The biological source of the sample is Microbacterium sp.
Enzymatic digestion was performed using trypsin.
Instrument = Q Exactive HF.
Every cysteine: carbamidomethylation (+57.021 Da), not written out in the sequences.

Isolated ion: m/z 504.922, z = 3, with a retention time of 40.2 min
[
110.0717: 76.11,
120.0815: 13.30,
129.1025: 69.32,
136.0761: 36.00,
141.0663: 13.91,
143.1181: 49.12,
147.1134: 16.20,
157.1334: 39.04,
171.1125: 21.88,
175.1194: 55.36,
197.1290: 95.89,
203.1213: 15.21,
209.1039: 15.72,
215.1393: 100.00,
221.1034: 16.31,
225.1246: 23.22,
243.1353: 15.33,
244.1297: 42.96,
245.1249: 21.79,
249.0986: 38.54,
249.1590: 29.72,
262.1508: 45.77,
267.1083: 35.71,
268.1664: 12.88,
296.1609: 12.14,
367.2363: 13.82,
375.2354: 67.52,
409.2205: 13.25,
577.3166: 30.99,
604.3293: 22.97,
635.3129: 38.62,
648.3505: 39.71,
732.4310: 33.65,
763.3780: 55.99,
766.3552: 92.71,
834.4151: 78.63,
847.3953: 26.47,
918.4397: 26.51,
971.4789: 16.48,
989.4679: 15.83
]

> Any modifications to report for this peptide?
No, there is none to report.

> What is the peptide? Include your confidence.
ELAVEHADAAMLSR (0.99)

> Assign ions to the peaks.
a2: 215.1393
y8: 834.4151
Imm-H: 110.0717
y3: 375.2354
y7: 763.3780
y1: 175.1194
internal-AV-CO: 143.1181
y2: 262.1508
y6: 648.3505
internal-EH-H2O: 249.0986
internal-EH: 267.1083
y5: 577.3166
b9-H2O: 918.4397
b8-H2O: 847.3953
b2-H2O: 225.1246
internal-AV: 171.1125
y2-NH3: 245.1249
y9: 971.4789
b10-H2O: 989.4679
internal-HA: 209.1039
b2: 243.1353
b3-H2O: 296.1609